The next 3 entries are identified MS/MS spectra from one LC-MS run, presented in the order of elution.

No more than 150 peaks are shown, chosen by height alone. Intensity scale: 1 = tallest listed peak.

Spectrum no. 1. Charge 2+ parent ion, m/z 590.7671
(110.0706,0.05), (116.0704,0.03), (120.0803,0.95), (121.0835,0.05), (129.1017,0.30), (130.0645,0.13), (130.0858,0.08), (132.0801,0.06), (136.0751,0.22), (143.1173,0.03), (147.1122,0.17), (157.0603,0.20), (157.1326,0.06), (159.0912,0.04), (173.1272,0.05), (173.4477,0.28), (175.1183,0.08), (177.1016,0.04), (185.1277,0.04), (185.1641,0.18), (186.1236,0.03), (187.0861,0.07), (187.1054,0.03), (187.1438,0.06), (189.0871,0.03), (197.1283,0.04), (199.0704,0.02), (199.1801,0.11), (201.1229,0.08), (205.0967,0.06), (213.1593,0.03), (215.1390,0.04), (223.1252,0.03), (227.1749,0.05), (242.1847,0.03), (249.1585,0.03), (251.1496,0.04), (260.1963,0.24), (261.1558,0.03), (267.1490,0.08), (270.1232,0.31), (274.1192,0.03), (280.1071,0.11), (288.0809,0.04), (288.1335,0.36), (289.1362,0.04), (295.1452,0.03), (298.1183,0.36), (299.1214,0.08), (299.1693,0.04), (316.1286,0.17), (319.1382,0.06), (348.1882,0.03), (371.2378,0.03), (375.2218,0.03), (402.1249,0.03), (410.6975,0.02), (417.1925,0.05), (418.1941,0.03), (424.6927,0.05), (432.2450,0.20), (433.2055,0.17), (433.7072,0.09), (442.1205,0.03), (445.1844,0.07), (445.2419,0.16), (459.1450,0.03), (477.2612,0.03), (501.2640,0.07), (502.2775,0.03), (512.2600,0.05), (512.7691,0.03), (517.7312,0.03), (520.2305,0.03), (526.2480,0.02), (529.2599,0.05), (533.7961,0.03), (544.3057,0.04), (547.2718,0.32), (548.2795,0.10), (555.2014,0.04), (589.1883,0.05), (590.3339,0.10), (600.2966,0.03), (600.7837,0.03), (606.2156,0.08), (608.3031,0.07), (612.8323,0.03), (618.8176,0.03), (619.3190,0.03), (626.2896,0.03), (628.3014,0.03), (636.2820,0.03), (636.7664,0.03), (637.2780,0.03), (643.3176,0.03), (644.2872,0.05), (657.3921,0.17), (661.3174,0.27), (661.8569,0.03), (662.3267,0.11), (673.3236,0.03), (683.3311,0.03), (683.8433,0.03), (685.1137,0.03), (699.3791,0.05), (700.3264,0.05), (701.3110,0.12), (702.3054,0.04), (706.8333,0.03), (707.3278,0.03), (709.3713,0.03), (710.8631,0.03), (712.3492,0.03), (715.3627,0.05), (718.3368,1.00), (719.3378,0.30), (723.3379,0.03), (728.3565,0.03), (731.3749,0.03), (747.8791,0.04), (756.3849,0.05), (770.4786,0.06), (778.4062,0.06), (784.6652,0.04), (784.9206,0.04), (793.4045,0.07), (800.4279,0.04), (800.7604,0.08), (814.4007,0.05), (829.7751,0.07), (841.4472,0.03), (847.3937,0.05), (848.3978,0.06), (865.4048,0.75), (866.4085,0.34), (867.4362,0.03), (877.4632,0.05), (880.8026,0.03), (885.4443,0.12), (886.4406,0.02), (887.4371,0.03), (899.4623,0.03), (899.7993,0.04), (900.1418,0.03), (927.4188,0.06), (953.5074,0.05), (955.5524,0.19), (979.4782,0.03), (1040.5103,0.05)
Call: EWFGNN[Deamidated]GDLK
Confidence in the match: confident, 99%
Not ruled out: nothing close
PTMs: deamidation on N6; Molecular formula: C53H73N13O18; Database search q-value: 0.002
Peak assignments:
y1: 147.1122
y2: 260.1963
y3: 375.2218
y4: 432.2450
y5: 547.2718
y6: 661.3174
y7: 718.3368
y8: 865.4048
y8++: 433.2055
y9++: 526.2480
b2: 316.1286
y1-H2O: 129.1017
y1-NH3: 130.0858
y2-H2O: 242.1847
y5-H2O: 529.2599
y6-NH3: 644.2872
y7-H2O: 700.3264
y7-NH3: 701.3110
y8-H2O: 847.3937
y8-NH3++: 424.6927
y9-NH3++: 517.7312
b2-H2O: 298.1183
b3-H2O: 445.1844
a2: 288.1335
internal FG-CO: 177.1016
internal FG: 205.0967
internal N[Deamidated]GD: 288.0809
internal FGN: 319.1382
internal NN[Deamidated]GD: 402.1249
F immonium: 120.0803
W immonium: 159.0912
F immonium isotope: 121.0835
a2 isotope: 289.1362
b2-H2O isotope: 299.1214
y8++ isotope: 433.7072
y5 isotope: 548.2795
y6 isotope: 662.3267
y7 isotope: 719.3378
y8 isotope: 866.4085

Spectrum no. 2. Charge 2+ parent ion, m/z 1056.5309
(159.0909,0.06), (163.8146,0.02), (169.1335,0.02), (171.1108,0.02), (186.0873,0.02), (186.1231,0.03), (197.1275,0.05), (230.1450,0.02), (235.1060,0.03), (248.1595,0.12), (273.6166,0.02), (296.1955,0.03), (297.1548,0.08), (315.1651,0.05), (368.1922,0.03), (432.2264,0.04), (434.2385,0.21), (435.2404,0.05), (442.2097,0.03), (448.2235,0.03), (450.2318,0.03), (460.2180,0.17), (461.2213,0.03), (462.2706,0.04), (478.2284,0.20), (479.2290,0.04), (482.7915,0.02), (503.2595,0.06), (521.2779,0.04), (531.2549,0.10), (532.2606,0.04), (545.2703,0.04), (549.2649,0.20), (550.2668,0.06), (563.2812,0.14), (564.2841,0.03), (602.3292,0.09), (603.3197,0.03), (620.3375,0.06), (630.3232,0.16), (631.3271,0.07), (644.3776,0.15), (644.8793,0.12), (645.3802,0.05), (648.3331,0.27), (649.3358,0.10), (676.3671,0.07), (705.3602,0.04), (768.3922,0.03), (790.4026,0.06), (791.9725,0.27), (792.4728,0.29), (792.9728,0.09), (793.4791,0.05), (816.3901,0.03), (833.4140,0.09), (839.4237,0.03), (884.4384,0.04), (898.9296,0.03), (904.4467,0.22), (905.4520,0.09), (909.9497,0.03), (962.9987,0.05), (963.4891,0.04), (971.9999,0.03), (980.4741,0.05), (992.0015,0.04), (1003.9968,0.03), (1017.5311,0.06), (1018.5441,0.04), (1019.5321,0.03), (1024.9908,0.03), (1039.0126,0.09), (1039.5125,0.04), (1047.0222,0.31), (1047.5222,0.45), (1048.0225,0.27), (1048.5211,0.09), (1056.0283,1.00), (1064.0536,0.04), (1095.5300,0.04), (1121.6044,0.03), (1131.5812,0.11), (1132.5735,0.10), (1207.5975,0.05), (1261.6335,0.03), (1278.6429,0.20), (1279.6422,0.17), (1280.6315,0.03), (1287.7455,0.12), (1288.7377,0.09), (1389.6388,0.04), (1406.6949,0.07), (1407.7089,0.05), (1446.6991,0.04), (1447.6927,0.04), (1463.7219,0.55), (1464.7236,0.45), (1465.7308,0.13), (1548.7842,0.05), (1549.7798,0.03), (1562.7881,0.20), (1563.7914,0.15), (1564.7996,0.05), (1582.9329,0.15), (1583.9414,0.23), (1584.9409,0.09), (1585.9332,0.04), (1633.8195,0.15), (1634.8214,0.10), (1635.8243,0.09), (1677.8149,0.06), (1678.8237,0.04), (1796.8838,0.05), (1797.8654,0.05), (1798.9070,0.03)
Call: EGKYAVGQFNINNLEWTK at M+1
Confidence in the match: confident, 99%
Not ruled out: nothing close
PTMs: none; Molecular formula: C96H143N25O29; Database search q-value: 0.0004
Peak assignments:
y2: 248.1595
y3: 434.2385
y4: 563.2812
y5: 676.3671
y6: 790.4026
y7: 904.4467
y8: 1017.5311
y9: 1131.5812
y10: 1278.6429
y11: 1406.6949
y12: 1463.7219
y13: 1562.7881
y14: 1633.8195
y15: 1796.8838
y16++: 962.9987
b3: 315.1651
b4: 478.2284
b5: 549.2649
b6: 648.3331
b7: 705.3602
b8: 833.4140
b9: 980.4741
b11: 1207.5975
b14: 1548.7842
b15: 1677.8149
b15++: 839.4237
y2-H2O: 230.1450
y4-H2O: 545.2703
y10-NH3: 1261.6335
y12-NH3: 1446.6991
b3-H2O: 297.1548
b4-H2O: 460.2180
b5-H2O: 531.2549
b6-H2O: 630.3232
b8-NH3: 816.3901
a4: 450.2318
a6: 620.3375
precursor-H2O++: 1047.0222
precursor-NH3++: 1047.5222
precursor++: 1056.0283
internal AV: 171.1108
internal GQ: 186.0873
internal GK: 186.1231
internal YA: 235.1060
internal KYAV: 462.2706
internal QFNI: 503.2595
W immonium: 159.0909
y3 isotope: 435.2404
b4-H2O isotope: 461.2213
b4 isotope: 479.2290
b5-H2O isotope: 532.2606
b5 isotope: 550.2668
y4 isotope: 564.2841
b6-H2O isotope: 631.3271
b6 isotope: 649.3358
y7 isotope: 905.4520
precursor-NH3++ isotope: 1048.0225
precursor-NH3++ 2nd isotope: 1048.5211
y10 isotope: 1279.6422
y11 isotope: 1407.7089
y12-NH3 isotope: 1447.6927
y12 isotope: 1464.7236
y12 2nd isotope: 1465.7308
b14 isotope: 1549.7798
y13 isotope: 1563.7914
y13 2nd isotope: 1564.7996
y14 isotope: 1634.8214
y14 2nd isotope: 1635.8243
b15 isotope: 1678.8237

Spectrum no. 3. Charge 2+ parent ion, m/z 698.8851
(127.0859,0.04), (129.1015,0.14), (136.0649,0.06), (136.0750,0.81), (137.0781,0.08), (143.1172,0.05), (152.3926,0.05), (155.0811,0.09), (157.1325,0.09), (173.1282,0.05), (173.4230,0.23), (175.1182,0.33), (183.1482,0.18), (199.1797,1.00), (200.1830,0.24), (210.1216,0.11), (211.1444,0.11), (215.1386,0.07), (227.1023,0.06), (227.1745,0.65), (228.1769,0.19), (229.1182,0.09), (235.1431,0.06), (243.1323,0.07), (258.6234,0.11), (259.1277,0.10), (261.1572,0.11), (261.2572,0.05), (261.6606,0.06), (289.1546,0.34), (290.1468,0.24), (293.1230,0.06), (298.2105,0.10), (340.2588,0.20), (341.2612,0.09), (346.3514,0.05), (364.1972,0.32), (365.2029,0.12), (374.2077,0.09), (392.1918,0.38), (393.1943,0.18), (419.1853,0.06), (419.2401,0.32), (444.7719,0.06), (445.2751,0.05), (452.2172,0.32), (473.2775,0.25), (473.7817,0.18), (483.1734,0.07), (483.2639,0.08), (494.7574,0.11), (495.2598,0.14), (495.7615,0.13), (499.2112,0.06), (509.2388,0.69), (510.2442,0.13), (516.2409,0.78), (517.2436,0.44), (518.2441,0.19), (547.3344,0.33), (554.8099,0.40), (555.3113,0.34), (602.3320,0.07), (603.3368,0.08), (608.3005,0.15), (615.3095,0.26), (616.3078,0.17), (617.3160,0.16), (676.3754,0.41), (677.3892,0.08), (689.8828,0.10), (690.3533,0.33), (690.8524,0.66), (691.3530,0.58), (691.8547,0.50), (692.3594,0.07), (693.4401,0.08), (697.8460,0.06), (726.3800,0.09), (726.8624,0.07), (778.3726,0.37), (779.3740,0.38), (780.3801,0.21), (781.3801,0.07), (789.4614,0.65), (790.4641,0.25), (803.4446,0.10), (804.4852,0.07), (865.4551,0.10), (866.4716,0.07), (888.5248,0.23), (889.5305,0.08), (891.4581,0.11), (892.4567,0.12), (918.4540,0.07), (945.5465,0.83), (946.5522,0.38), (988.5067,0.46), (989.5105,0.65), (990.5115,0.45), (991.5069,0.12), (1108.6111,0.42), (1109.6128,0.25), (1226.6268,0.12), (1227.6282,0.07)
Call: [Formyl]-FIYGVLEKPFR
Confidence in the match: fairly confident, 85%
Not ruled out: nothing close
PTMs: formylation on the N-terminus; Molecular formula: C69H101N15O16; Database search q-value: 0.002
Peak assignments:
y1: 175.1182
y3: 419.2401
y4: 547.3344
y5: 676.3754
y6: 789.4614
y7: 888.5248
y7++: 444.7719
y8: 945.5465
y8++: 473.2775
y9: 1108.6111
y9++: 554.8099
b2: 289.1546
b3: 452.2172
b4: 509.2388
b5: 608.3005
a2: 261.1572
precursor-H2O++: 689.8828
Y immonium: 136.0750
Y immonium isotope: 137.0781
y7++ isotope: 445.2751
y8++ isotope: 473.7817
b4 isotope: 510.2442
y9++ isotope: 555.3113
y6 isotope: 790.4641
y7 isotope: 889.5305
y8 isotope: 946.5522
y9 isotope: 1109.6128

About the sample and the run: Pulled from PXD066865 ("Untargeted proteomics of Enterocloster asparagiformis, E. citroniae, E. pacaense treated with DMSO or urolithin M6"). Study of urolithin metabolism by gut Enterocloster species. Cultures of E. asparagiformis, E. citroniae and E. pacaense were treated with urolithin M6 or DMSO vehicle, and untargeted proteomics was used to find proteins induced by the urolithin, leading to a 10-hydroxy urolithin dehydroxylase operon (uxd). Recorded for this sample: material: cell lysate; treatment: vehicle (DMSO); time: 4 h. Proteolysis was carried out with trypsin. MS/MS acquired on Orbitrap Fusion.